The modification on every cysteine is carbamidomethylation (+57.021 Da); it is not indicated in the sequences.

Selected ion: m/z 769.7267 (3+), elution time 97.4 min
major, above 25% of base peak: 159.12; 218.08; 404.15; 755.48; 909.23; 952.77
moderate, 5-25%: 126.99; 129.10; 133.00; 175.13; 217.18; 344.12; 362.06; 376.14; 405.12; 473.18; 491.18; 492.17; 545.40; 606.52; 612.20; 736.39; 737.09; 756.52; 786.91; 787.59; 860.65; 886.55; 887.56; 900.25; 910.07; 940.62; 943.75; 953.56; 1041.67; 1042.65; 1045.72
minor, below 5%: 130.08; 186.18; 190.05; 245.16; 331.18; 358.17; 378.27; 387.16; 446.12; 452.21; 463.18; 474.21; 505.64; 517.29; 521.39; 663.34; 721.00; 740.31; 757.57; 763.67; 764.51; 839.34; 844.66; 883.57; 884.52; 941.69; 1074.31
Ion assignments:
175.13,y1
545.40,y5
755.48,y7
378.27,y7++
883.57,y8
940.62,y9
1041.67,y10
521.39,y10++
736.39,y14++
786.91,y15++
860.65,y16++
909.23,y17++
606.52,y17+++
952.77,y18++
1045.72,y19++
1074.31,y20++
218.08,b2
404.15,b3
491.18,b4
900.25,y17-H2O++
473.18,b4-H2O
133.00,a1
190.05,a2
376.14,a3
463.18,a4
159.12,imm. W
405.12,b3 iso1
492.17,b4 iso1
756.52,y7 iso1
941.69,y9 iso1
1042.65,y10 iso1
Candidate: CGWSPFTGMELTGKPIGTIVR [near certain]
PTMs: only the fixed ones | Calculated mass: 2306.1551 Da | Precursor error: +1.4 ppm | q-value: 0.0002 | Protein match: Dihydroorotase (N4G62_03350, A0ABU5LMX7) | Protein positions: 392-412 | Order not shown by the fragments: G8-L11, P15-I16, G17-V20

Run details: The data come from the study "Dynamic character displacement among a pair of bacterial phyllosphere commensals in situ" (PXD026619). The study covers Rhizobium sp. Leaf68 and Sphingomonas sp. Leaf257. Proteins were proteolysed with trypsin. Data were collected with HCD fragmentation on Orbitrap Fusion. Low-resolution MS/MS; allow 0.5 m/z on fragment masses.